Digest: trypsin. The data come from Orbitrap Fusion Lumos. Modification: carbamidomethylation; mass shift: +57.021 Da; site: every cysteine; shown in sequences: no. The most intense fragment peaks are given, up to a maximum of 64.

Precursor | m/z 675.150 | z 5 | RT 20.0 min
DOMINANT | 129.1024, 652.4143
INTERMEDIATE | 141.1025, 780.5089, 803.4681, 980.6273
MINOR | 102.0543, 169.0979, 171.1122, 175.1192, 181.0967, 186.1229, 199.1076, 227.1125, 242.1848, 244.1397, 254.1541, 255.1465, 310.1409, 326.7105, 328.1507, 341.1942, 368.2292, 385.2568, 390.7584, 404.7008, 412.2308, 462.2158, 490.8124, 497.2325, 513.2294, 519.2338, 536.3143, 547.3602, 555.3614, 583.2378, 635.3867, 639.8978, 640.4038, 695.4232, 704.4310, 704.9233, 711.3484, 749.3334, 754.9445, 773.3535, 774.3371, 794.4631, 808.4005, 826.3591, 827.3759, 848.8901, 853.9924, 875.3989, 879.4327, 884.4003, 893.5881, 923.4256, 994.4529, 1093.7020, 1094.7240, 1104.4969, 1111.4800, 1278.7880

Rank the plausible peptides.
APSRPPTGDDGGGGGKEETPTEGGALSLKPGLPIR
Estimated confidence: very strong, 99%

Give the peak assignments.
175.1192 -> y1 +R | 385.2568 -> y3 +PI | 555.3614 -> y5 +GL | 652.4143 -> y6 +P | 326.7105 -> y6++ | 780.5089 -> y7 +K | 390.7584 -> y7++ | 893.5881 -> y8 +L | 980.6273 -> y9 +S | 490.8124 -> y9++ | 1093.7020 -> y10 +L | 547.3602 -> y10++ | 1278.7880 -> y13 +GGA | 639.8978 -> y13++ | 754.9445 -> y15++ +TE | 803.4681 -> y16++ +P | 853.9924 -> y17++ +T | 169.0979 -> b2 +AP | 412.2308 -> b4 +SR | 255.1465 -> b5++ +P | 879.4327 -> b9 | 994.4529 -> b10 +D | 1104.4969 -> b24++ | 368.2292 -> y3-NH3 | 635.3867 -> y6-NH3 | 695.4232 -> y14-H2O++ | 794.4631 -> y16-H2O++ | 875.3989 -> b19-NH3++ | 923.4256 -> b20-H2O++ | 141.1025 -> a2 | 171.1122 -> internal-GL | 181.0967 -> internal-PT-H2O | 186.1229 -> internal-GK | 199.1076 -> internal-PT | 242.1848 -> internal-LK | 244.1397 -> internal-SR | 310.1409 -> internal-ETP-H2O | 328.1507 -> internal-ETP | 341.1942 -> internal-PSR | 513.2294 -> internal-PTEGGA | 583.2378 -> internal-PPTGDD | 102.0543 -> Imm-E | 640.4038 -> y13++ isotope